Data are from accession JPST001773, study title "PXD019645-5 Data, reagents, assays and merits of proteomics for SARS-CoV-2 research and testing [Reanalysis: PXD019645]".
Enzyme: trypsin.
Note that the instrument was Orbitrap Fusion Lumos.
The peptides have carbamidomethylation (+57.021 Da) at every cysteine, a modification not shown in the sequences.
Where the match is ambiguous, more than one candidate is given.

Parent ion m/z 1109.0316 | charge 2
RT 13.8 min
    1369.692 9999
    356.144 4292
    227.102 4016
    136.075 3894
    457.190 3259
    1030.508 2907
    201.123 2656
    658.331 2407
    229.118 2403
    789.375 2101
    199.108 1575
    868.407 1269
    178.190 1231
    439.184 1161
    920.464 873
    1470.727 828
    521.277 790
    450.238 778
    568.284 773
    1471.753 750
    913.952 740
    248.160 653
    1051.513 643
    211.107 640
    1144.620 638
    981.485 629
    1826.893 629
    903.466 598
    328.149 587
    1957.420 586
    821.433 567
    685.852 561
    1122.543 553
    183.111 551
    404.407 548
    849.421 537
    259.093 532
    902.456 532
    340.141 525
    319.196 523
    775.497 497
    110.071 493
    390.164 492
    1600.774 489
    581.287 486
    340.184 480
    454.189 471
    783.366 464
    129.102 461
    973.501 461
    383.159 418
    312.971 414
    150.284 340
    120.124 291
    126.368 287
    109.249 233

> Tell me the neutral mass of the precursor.
2216.049 Da, found by subtracting 1.00728 from the m/z and multiplying the difference by 2.

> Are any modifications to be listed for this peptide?
No, none.

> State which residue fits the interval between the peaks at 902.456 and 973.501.
The spacing comes out at 71.045. That corresponds to alanine (A), residue mass 71.037.

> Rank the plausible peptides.
EVYPEETPELGAIMHAMATK (prob. 99%)

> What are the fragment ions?
248.160 [y2]; 319.196 [y3]; 450.238 [y4]; 521.277 [y5]; 658.331 [y6]; 789.375 [y7]; 902.456 [y8]; 973.501 [y9]; 1030.508 [y10]; 1369.692 [y13]; 1470.727 [y14]; 229.118 [b2]; 129.102 [y1-H2O]; 211.107 [b2-H2O]; 201.123 [a2]; 199.108 [TP internal]; 227.102 [PE internal]; 259.093 [EE internal]; 328.149 [ETP internal]; 340.141 [MHA internal]; 340.184 [PEL internal]; 356.144 [PEE internal]; 390.164 [YPE internal]; 457.190 [PEET internal]; 110.071 [imm H]; 136.075 [imm Y]; 903.466 [y8 iso1]

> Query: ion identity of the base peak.
Identity of m/z 1369.692: y13 - the last 13 residues (PELGAIMHAMATK), charge 1+.